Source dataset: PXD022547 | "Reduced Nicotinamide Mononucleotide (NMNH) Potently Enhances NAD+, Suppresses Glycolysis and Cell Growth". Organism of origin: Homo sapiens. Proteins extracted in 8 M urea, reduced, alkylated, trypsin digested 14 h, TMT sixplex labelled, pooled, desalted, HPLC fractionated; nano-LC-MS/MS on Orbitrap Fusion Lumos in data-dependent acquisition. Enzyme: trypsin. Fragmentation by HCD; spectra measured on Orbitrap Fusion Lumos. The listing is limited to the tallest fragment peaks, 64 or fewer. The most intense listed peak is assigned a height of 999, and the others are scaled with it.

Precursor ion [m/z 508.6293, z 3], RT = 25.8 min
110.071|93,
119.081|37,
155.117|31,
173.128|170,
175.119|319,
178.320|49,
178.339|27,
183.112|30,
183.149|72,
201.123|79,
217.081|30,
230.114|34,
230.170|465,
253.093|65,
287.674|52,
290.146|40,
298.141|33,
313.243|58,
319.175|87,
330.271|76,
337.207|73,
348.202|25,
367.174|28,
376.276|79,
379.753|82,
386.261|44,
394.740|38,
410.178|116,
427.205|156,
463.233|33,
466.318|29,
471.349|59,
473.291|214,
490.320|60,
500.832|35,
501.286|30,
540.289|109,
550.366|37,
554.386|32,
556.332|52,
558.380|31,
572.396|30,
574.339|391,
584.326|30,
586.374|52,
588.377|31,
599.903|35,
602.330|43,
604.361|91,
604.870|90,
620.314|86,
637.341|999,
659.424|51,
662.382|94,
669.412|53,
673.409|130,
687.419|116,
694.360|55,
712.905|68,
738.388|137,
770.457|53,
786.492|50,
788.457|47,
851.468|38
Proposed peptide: VTDK(+229.16)LTPIHDR (99%)
PTMs: a TMT 6/10/11-plex tag on K4
Matched intensity: 76%
Bonds covered: 10 of 10
Precursor neutral mass: 1522.866 Da
Residues the ladder does not order: none
Interpreted peaks:
y(1) 175.12
y(2) 290.15
y(3) 427.21
y(4) 540.29
y(5) 637.34
y(5)++ 319.18
y(6) 738.39
y(7) 851.47
y(8)++ 604.87
y(9)++ 662.38
y(10)++ 712.91
b(2) 201.12
b(4) 673.41
b(4)++ 337.21
b(5) 786.49
y(3)-NH3 410.18
y(5)-NH3 620.31
b(2)-H2O 183.11
b(3)-H2O 298.14
a(2) 173.13
internal TD 217.08
internal HD 253.09
internal PIH 348.20
internal PIHD 463.23
internal K(+229.16)L 471.35
internal DK(+229.16) 473.29
internal K(+229.16)LT-H2O 554.39
internal TDK(+229.16)-H2O 556.33
internal K(+229.16)LT 572.40
internal TDK(+229.16) 574.34
internal DK(+229.16)L 586.37
internal TDK(+229.16)L 687.42
Imm-H 110.07
whole tag 230.17